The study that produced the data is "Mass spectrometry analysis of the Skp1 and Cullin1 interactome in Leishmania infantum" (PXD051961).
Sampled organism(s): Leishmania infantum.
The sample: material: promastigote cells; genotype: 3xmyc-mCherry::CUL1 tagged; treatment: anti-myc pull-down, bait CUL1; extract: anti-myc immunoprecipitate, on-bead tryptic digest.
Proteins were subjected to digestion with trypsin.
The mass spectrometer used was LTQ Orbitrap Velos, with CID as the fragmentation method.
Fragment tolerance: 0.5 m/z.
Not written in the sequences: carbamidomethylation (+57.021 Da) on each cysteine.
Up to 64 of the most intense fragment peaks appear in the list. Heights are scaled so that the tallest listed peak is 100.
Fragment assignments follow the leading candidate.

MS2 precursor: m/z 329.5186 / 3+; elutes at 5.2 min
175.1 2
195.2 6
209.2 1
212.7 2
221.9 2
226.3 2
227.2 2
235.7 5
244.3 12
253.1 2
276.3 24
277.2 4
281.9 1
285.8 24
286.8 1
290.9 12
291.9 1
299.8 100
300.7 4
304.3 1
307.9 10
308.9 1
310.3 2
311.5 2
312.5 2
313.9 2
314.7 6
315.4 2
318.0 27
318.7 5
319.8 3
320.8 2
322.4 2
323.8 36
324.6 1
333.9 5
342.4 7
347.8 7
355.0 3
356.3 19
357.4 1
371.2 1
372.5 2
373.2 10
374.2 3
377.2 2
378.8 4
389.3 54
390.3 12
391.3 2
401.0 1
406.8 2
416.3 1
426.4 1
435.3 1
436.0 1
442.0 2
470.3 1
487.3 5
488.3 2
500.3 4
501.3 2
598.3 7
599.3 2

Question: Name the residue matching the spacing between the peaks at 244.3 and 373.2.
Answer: A gap of 128.9 fits glutamate (E), residue mass 129.0.

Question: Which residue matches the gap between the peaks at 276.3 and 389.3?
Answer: The gap amounts to 113.0; the matching residue is leucine or isoleucine (L/I) at residue mass 113.1.

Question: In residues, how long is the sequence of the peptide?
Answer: 8 residues long.

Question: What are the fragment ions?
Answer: y2 at 276.3; y3 at 389.3; y5^2 at 307.9; b2 at 244.3; b3 at 373.2; b4^2 at 235.7; b5 at 598.3; b5^2 at 299.8; b6^2 at 356.3; b7^2 at 406.8; b5-18^2 at 290.9; p-18^3 at 323.8; b3 M+1 at 374.2; y3 M+1 at 390.3; b5 M+1 at 599.3

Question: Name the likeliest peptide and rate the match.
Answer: SREPQITR
Confidence in the match: 99%
Other candidates: nothing close

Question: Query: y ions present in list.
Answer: y2, y3 and y5.

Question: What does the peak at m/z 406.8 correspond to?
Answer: The signal at m/z 406.8 corresponds to b7^2, namely the first 7 residues (SREPQIT), charge 2+.

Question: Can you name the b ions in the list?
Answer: b2, b3, b4, b5, b6 and b7.